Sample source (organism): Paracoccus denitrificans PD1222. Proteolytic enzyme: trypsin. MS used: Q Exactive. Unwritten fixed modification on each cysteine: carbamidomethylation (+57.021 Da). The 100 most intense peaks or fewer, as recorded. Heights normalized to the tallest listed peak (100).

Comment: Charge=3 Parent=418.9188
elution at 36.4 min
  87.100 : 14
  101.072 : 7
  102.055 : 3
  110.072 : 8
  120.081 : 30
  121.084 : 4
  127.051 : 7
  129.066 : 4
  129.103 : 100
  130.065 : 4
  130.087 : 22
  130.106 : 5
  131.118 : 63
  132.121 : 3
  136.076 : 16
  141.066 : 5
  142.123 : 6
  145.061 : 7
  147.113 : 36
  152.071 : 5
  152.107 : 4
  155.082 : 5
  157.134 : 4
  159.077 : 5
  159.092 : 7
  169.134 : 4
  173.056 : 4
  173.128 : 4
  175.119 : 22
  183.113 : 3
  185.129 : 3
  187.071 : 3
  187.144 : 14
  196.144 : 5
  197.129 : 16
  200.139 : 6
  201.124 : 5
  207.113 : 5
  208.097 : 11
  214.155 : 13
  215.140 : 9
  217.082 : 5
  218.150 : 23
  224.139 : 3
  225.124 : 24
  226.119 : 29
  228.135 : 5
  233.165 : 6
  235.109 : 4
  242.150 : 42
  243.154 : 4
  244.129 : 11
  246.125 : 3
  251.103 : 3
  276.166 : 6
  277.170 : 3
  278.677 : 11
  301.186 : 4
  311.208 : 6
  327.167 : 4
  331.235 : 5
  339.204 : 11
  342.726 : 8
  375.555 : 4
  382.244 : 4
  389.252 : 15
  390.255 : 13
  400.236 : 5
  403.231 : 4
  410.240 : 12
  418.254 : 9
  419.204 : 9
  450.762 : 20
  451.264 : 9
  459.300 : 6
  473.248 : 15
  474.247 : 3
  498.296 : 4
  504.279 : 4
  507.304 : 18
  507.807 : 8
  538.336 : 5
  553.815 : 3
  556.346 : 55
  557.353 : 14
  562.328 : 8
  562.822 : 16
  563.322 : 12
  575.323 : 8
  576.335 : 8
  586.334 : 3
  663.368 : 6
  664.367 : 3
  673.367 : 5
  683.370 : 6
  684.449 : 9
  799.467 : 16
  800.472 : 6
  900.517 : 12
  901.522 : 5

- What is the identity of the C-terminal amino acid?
  Residue: lysine (K).

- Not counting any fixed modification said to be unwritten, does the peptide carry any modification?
  No.

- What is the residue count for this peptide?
  It has 12 residues.

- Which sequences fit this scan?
  LQLTDKPGALAK
Estimated probability: 0.99

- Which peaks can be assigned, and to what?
  147.11,y1
218.15,y2
331.24,y3
556.35,y6
278.68,y6++
684.45,y7
342.73,y7++
799.47,y8
400.24,y8++
900.52,y9
450.76,y9++
507.30,y10++
242.15,b2
129.10,y1-H2O
130.09,y1-NH3
200.14,y2-H2O
201.12,y2-NH3
498.30,y10-H2O++
562.33,y11-H2O++
562.82,y11-NH3++
224.14,b2-H2O
225.12,b2-NH3
214.16,a2
226.12,PGA internal
339.20,PGAL internal
410.24,PGALA internal
101.07,immonium Q
130.11,y1-H2O iso1
243.15,b2 iso1
451.26,y9++ iso1
507.81,y10++ iso1
557.35,y6 iso1
563.32,y11-NH3++ iso1
800.47,y8 iso1
901.52,y9 iso1

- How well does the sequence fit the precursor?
  Error in ppm: +0.2 (calculated m/z 418.9187).